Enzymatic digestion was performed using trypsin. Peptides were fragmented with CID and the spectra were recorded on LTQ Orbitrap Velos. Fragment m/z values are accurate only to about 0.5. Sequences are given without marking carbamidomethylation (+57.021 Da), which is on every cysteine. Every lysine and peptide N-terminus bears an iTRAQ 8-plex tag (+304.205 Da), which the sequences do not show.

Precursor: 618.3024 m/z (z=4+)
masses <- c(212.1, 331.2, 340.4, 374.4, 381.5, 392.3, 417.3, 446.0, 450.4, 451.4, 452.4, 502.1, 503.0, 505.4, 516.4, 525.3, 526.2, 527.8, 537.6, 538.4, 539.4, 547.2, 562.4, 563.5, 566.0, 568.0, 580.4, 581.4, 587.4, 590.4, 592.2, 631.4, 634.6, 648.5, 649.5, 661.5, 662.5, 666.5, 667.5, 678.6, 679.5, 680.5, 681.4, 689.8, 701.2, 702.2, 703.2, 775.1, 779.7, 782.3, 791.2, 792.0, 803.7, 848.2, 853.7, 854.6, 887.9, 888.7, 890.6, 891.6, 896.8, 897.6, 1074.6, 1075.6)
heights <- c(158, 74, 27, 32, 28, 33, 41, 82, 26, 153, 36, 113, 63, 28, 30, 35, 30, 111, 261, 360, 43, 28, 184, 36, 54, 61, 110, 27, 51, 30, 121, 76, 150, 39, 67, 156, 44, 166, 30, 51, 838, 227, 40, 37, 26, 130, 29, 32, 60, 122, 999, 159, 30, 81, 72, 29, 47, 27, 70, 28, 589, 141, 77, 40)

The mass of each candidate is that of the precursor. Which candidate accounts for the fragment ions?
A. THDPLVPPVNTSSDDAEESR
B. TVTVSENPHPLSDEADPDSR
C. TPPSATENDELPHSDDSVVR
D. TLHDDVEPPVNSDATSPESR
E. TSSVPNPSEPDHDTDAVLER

Option E.

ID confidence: high
Peak annotations: y14^2+ 791.2 | b4 679.5 | y16^2+ 896.8 | b4 isotope 680.5 | b3-H2O 562.4 | b4-H2O 661.5 | y11^2+ 634.6 | y6 702.2 | y14-H2O^2+ or y14-NH3^2+ 782.3 | y14^3+ 527.8 | b3 580.4 | b6^2+ 446.0 | y15^2+ 848.2 | b8 1074.6 | b6 890.6 | y5 587.4 | b4-H2O isotope 662.5 | y3 417.3 | b8 isotope 1075.6 | b3-H2O isotope 563.5 | y4 516.4 | y6 isotope 703.2 | b6 isotope 891.6 | b3 isotope 581.4